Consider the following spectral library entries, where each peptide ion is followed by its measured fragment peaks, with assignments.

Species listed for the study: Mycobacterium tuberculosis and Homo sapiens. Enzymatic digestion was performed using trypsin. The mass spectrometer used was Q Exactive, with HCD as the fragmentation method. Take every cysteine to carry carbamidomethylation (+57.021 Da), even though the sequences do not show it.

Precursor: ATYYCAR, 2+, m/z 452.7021
    100.076[16]
    101.071[15]
    102.055[12]
    110.071[30]
    112.087[14] = immonium R-NH3
    115.087[9]
    116.071[10]
    120.081[37]
    122.071[13]
    127.086[10]
    129.102[85]
    130.086[25]
    133.043[11] = immonium C(cam)
    136.075[100] = immonium Y
    143.117[25]
    145.097[15] = a2+
    147.112[26]
    158.092[18] = y1-NH3+
    167.092[29]
    171.112[11]
    175.119[53] = y1+
    177.102[15]
    178.061[23]
    181.096[10]
    187.144[53]
    195.087[44]
    201.123[9]
    215.138[16]
    223.107[10]
    234.144[21]
    237.122[14]
    406.187[21] = y3+
    504.252[18]
    569.249[39] = y4+
    575.288[23]
    617.339[9]
    688.371[16]
    710.373[9]
    718.379[9]
    732.295[22]
Certainty: probable, 90%

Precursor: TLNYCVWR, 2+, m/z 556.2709
    101.071[13]
    110.071[11]
    120.081[100]
    129.102[28]
    130.086[11]
    133.043[13] = immonium C(cam)
    136.075[57] = immonium Y
    143.117[19]
    147.112[20]
    158.092[8] = y1-NH3+
    159.091[9] = immonium W
    173.128[32]
    175.086[8]
    175.118[44] = y1+
    177.102[64]
    183.113[9]
    187.144[78] = a2+
    201.123[33]
    205.097[28]
    207.112[16]
    215.138[24] = b2+
    249.159[16]
    260.197[16]
    286.181[25]
    335.149[10]
    474.301[11]
    505.254[20]
    571.354[19]
    620.307[32]
    665.284[40]
    667.332[9]
    685.433[10]
    696.356[10]
    783.355[11] = y5+
    794.325[33]
    797.397[17]
    880.374[8] = y6-NH3+
    897.401[35] = y6+
    907.408[18]
    997.512[9]
Certainty: secure, 99%

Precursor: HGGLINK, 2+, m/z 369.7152
    103.054[7]
    110.071[63] = immonium H
    112.087[6]
    115.087[4]
    116.071[4]
    120.081[100]
    129.102[44] = y1-H2O+
    130.086[11] = y1-NH3+
    131.049[3]
    136.075[5]
    138.066[3]
    147.112[9] = y1+
    158.092[11]
    159.112[12]
    165.102[14]
    175.118[24]
    195.087[15] = b2+
    209.092[4]
    215.114[6]
    224.158[4]
    226.118[10]
    226.154[8]
    228.133[6] = int GGL
    232.140[37]
    234.099[7] = b3-H2O+
    244.129[4] = y2-NH3+
    244.165[4] = y4++
    252.108[18] = b3+
    261.155[7] = y2+
    312.176[4]
    330.140[4]
    337.197[14] = a4+
    347.166[17]
    365.192[25] = b4+
    450.278[3] = a5+
    462.190[8]
    478.276[4] = b5+
    573.224[7]
    590.253[5]
    610.363[4]
Certainty: secure, 98%